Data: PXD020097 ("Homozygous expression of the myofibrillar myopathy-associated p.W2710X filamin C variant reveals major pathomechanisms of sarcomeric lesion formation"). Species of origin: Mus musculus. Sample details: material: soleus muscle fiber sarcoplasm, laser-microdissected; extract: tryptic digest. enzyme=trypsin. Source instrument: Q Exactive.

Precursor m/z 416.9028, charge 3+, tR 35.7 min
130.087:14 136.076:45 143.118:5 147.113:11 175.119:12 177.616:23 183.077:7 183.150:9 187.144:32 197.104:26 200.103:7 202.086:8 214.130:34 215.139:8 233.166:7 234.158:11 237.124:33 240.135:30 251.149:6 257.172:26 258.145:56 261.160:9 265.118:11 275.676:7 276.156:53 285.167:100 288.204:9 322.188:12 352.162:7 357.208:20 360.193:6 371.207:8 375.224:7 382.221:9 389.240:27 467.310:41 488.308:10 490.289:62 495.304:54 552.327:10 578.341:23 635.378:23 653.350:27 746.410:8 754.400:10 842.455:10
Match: GRAPLTYTLEK, 99%
Mods: none
Molecular formula: C56H93N15O17
Theoretical neutral mass: 1247.6874 Da
Error: -0.7 ppm
Matched intensity: 74%
Bonds covered: 9 of 10
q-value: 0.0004
Protein match: Myomesin-3 (Myom3, A2ABU4)
Location: 529-539
Order not shown by the fragments: G1-R2
Fragment ions: 130.087 (y1-NH3+) | 136.076 (imm Y) | 147.113 (y1+) | 187.144 (int. LT-CO) | 197.104 (b2-NH3+) | 214.130 (b2+) | 215.139 (int. LT) | 237.124 (int. TY-CO) | 257.172 (a3+) | 258.145 (y2-H2O+) | 265.118 (int. TY) | 276.156 (y2+) | 285.167 (b3+) | 371.207 (b7-H2O++) | 382.221 (b4+) | 389.240 (y3+) | 467.310 (a5+) | 490.289 (y4+) | 495.304 (b5+) | 578.341 (b6-H2O+) | 653.350 (y5+) | 754.400 (y6+) | 842.455 (b8-H2O+)